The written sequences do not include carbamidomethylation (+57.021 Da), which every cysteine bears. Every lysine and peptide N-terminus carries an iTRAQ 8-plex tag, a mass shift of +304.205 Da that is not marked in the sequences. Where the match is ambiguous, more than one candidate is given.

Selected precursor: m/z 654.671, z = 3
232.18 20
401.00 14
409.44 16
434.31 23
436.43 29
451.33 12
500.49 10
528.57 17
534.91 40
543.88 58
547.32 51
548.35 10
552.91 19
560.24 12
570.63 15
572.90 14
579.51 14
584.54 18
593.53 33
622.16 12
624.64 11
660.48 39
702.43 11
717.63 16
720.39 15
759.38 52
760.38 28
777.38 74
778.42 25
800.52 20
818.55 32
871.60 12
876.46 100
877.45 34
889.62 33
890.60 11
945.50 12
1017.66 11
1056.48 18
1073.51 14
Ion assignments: 232.18 y2, 434.31 b1, 534.91 b8-H2O++, 543.88 b8++, 547.32 b2, 548.35 b2 M+1, 560.24 y5, 572.90 y11++, 584.54 b9-H2O++, 593.53 b9++, 622.16 b10++, 660.48 b3, 717.63 b4, 720.39 y6, 759.38 b12++ or y7-H2O, 777.38 y7, 778.42 y7 M+1, 800.52 b5-H2O, 818.55 b5, 871.60 b6-H2O, 876.46 y8, 877.45 y8 M+1, 889.62 b6, 890.60 b6 M+1, 945.50 y9, 1017.66 b7, 1056.48 y10-NH3, 1073.51 y10
Top candidate: EILGTAQS[Dehydrated]VGCNVDGR [probable]
Modified residues: dehydration on S8
Monoisotopic mass: 1960.9943 Da
Explained intensity: 80%
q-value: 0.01
Order taken from the database: N12-D14, G15-R16

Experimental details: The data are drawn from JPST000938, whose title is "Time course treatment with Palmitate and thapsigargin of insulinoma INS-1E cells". This one is from Rattus rattus. Conditions of this sample: material: INS-1E insulinoma cells; strain: INS-1E. Digested with trypsin. The instrument in this experiment was LTQ Orbitrap Velos; ions were fragmented by CID. Fragment masses are of low resolution, good to about 0.5 m/z.